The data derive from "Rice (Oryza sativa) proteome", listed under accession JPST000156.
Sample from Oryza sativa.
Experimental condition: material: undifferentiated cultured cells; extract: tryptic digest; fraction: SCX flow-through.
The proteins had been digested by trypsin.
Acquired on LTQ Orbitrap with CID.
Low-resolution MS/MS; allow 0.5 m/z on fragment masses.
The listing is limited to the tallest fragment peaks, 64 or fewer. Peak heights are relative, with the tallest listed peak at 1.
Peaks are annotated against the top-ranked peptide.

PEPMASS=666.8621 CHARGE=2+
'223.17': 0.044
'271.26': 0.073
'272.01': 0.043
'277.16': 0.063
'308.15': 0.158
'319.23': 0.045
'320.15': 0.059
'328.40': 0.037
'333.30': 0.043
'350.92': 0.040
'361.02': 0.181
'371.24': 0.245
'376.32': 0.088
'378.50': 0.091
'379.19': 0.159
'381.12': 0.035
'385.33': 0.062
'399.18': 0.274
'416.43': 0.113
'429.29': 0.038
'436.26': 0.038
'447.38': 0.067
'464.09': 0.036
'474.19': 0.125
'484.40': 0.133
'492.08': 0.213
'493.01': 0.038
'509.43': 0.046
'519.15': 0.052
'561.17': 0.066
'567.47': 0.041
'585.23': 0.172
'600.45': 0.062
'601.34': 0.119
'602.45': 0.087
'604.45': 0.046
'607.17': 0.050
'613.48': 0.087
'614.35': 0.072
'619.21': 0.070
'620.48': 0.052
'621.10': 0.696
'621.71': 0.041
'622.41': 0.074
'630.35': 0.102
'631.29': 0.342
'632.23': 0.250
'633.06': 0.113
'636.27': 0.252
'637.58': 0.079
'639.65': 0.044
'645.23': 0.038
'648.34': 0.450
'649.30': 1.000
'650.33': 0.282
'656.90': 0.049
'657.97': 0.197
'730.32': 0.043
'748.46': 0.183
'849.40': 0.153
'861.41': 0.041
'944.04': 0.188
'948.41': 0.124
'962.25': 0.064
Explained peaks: 371.24 -> y3 | 484.40 -> y4 | 861.41 -> y7 | 948.41 -> y8 | 385.33 -> b4 | 849.40 -> b8 | 585.23 -> b6 or y5 | 748.46 -> y6 or b7 | 657.97 -> precursor-H2O++
Leading candidate: DPATSLYTIPVR
Assignment confidence: 99%
Also possible: n/a
Mods: none; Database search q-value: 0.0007; Neutral mass: 1331.710 Da; Stretches of unproven order: D1-T4, L6-T8, P10-R12